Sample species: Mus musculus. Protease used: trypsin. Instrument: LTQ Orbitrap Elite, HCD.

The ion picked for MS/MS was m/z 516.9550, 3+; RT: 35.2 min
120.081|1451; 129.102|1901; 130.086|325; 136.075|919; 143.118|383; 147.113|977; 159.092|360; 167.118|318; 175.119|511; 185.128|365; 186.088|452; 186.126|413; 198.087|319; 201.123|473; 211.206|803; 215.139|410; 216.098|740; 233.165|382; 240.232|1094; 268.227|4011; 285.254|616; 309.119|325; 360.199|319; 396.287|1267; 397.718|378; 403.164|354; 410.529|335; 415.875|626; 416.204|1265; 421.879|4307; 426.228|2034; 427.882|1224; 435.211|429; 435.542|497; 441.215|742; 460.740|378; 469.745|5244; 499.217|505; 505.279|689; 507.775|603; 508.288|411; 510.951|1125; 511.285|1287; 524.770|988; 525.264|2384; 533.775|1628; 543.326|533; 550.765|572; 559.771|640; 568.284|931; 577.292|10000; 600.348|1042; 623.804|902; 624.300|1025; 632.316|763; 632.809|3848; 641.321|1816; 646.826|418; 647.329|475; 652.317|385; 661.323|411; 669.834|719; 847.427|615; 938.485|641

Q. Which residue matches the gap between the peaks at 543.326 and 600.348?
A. Here the gap is 57.022, a match for glycine (G) with its residue mass of 57.021.

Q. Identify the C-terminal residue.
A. The residue is lysine (K).

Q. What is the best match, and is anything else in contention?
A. (+210.20)-GQSQSGGHGPGGGKK
Estimated confidence: 90%
Other possibilities: none

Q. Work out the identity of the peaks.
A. 147.113 (y1 +K) | 543.326 (y6) | 600.348 (y7 +G) | 397.718 (y9^2+ +GH) | 426.228 (y10^2+ +G) | 938.485 (y11 +S) | 469.745 (y11^2+) | 533.775 (y12^2+ +Q) | 577.292 (y13^2+ +S) | 641.321 (y14^2+ +Q) | 427.882 (y14^3+) | 268.227 (b1 +(+210.20)-G) | 396.287 (b2 +Q) | 129.102 (y1-H2O) | 130.086 (y1-NH3) | 460.740 (y11-H2O^2+) | 524.770 (y12-H2O^2+) | 525.264 (y12-NH3^2+) | 568.284 (y13-H2O^2+) | 632.316 (y14-H2O^2+) | 632.809 (y14-NH3^2+) | 240.232 (a1) | 510.951 (p-H2O^3+) | 511.285 (p-NH3^3+) | 186.126 (int. GK) | 198.087 (int. QS-H2O) | 216.098 (int. QS)